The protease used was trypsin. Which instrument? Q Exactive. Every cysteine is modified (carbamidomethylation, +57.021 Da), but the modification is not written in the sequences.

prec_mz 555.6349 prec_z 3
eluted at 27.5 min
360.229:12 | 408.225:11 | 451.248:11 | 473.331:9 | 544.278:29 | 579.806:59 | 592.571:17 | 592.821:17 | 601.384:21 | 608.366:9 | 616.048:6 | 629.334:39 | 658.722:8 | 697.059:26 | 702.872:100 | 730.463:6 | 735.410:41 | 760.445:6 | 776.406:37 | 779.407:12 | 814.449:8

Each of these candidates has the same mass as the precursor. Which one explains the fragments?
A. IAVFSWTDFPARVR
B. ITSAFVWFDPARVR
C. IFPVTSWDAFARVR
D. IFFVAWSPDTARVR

D. In terms of matched b and y ions, the counts are 1 for A, 1 for B, 2 for C and 8 for D.

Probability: 0.99
Fragment assignments:
b3: 408.23
y8(2+): 451.25
y9(2+): 544.28
y10(2+): 579.81
y11(2+): 629.33
y12(2+): 702.87
y13(2+): 776.41
y7: 814.45